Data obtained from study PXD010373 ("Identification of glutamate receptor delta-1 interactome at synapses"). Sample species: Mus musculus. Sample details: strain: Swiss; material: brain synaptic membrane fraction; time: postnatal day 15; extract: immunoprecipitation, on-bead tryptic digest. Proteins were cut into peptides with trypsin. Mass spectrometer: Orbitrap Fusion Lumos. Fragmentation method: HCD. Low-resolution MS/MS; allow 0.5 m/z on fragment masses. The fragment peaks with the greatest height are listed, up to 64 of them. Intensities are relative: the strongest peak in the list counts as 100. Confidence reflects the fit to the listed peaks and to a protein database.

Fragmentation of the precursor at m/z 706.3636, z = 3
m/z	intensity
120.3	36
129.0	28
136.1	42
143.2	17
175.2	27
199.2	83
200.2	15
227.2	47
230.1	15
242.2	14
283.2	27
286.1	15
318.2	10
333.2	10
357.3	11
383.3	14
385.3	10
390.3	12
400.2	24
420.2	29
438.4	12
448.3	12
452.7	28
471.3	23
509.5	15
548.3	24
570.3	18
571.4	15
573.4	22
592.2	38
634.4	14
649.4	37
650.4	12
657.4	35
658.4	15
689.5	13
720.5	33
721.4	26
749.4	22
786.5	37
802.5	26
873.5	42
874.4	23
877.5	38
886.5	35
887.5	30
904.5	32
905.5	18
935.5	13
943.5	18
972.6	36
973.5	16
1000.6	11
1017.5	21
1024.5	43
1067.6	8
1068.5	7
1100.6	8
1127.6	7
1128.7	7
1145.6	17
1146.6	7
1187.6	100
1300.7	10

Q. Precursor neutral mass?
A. Applying (m/z − 1.00728) × 3 yields 2116.069 Da.

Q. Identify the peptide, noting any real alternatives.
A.
- FPRPDYQLQVSESVAPGAR [0.99]

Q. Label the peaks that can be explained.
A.
120.3: immonium F
136.1: immonium Y
175.2: y(1)
227.2: b(2)-H2O
286.1: y(3)-NH3
383.3: b(3)-H2O or y(4)-NH3
400.2: y(4)
452.7: b(7)²⁺
471.3: y(5)
509.5: b(8)²⁺
570.3: y(6)
573.4: b(9)²⁺
657.4: y(7)
658.4: y(7) iso1
786.5: y(8)
873.5: y(9)
874.4: y(9) iso1
886.5: b(7)-H2O
904.5: b(7)
905.5: b(7) iso1
972.6: y(10)
973.5: y(10) iso1
1000.6: b(8)-NH3
1017.5: b(8)
1100.6: y(11)
1127.6: b(9)-H2O
1128.7: b(9)-NH3
1145.6: b(9)
1146.6: b(9) iso1

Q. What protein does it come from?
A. Protocadherin alpha C2 (Pcdhac2, Q91Y09), residues 147 to 165.